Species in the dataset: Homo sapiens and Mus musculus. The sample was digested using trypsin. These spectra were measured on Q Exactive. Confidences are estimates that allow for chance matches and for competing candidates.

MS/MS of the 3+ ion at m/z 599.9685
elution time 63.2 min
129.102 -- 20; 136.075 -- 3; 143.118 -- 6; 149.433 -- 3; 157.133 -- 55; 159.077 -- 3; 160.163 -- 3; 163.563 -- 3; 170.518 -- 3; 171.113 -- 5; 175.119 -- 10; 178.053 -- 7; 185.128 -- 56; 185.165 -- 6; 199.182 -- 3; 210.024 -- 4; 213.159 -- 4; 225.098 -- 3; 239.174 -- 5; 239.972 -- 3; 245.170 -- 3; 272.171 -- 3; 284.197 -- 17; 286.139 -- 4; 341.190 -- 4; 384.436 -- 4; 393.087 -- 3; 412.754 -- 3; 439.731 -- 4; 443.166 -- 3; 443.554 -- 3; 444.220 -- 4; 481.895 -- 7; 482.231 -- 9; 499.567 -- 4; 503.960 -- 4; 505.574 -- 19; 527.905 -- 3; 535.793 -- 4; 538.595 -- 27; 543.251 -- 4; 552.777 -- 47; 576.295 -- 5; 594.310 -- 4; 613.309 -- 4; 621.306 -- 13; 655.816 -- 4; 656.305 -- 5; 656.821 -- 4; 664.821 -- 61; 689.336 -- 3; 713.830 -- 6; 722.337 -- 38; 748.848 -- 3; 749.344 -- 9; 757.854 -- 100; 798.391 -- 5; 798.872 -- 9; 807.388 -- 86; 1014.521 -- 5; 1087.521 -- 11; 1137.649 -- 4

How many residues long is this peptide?
Residue count: 16.

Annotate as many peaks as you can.
y1 +R 175.12
y7^2 439.73
y9^2 +PE 552.78
y10^2 +H 621.31
y11^2 +S 664.82
y12^2 +D 722.34
y13^2 +A 757.85
y13^3 505.57
y14^2 +V 807.39
y14^3 538.60
b2 +AL 185.13
b3 +V 284.20
y9-17 1087.52
y11-18^2 655.82
y11-17^2 656.31
y13-18^2 748.85
y13-17^2 749.34
y14-17^2 798.87
a2 157.13
int VA-28 143.12
int VA 171.11
int LV-28 185.17
int LV 213.16
int SH 225.10
int VAD 286.14

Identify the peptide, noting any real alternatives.
- ALVADSHPESERISMR	0.99